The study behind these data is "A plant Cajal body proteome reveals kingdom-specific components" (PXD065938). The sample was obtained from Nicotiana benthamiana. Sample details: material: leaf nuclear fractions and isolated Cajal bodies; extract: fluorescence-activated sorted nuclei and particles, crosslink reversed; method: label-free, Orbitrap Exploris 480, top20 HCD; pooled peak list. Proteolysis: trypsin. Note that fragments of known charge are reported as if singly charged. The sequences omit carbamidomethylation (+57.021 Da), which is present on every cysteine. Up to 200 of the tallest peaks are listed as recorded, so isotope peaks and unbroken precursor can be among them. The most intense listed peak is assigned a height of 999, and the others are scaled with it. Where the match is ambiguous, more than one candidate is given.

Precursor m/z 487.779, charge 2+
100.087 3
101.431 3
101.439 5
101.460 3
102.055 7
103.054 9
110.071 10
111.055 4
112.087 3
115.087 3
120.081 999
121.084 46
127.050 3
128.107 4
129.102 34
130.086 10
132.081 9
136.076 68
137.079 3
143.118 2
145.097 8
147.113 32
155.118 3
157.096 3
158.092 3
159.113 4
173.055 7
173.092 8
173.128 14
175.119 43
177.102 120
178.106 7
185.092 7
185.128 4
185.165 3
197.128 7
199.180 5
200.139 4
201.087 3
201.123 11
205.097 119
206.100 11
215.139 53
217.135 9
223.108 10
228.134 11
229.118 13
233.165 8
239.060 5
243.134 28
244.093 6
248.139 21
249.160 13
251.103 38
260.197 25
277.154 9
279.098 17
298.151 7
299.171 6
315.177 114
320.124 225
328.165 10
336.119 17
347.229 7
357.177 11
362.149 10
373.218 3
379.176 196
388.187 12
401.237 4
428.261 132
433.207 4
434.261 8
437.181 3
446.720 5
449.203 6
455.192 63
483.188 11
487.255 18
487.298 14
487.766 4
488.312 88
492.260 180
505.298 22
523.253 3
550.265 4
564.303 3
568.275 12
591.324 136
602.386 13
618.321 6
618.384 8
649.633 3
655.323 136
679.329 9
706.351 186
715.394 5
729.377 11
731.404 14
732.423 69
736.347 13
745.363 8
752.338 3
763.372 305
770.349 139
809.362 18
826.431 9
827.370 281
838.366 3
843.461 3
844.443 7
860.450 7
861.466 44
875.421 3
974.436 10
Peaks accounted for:
mz,ion
147.113,y1
260.197,y2
347.229,y3
434.261,y4
505.298,y5
618.384,y6
732.423,y7
861.466,y8
243.134,b2
357.177,b3
129.102,y1-H2O
130.086,y1-NH3
715.394,y7-NH3
843.461,y8-H2O
844.443,y8-NH3
215.139,a2
102.055,imm(E)
Best match: IENLASSLK
Confidence in the match: strong
Chemical formula: C42H75N11O15 | Explained intensity: 8% | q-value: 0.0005 | Neutral mass: 973.543 Da | Order taken from the database: none